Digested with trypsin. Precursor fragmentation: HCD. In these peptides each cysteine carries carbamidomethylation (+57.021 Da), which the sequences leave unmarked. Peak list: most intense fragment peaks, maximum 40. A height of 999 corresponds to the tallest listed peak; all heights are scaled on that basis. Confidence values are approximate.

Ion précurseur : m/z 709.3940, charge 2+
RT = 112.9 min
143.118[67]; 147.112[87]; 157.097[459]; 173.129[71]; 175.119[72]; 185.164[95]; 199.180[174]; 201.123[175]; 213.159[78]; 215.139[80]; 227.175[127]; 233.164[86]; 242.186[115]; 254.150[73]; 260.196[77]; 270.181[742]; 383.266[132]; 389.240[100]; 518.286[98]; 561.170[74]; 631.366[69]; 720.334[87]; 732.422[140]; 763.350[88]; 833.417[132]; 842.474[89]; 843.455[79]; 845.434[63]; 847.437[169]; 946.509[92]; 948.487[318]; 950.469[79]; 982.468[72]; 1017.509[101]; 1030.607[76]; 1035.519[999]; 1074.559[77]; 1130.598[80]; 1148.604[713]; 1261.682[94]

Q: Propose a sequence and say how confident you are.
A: [Carbamyl]-LILSTDTLEELK, 0.99

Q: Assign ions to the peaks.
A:
147.112	y1
260.196	y2
389.240	y3
518.286	y4
631.366	y5
847.437	y7
948.487	y8
1035.519	y9
1148.604	y10
1261.682	y11
157.097	b1
270.181	b2
383.266	b3
1017.509	y9-H2O
1130.598	y10-H2O
242.186	a2
173.129	LS-CO internal
199.180	IL-CO internal
201.123	LS internal
215.139	TL internal
227.175	IL internal

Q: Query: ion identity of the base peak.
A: m/z 1035.519 is identified as y9, representing the last 9 residues (STDTLEELK), charge 1+.

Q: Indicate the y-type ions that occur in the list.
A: y1, y2, y3, y4, y5, y7, y8, y9, y10 and y11.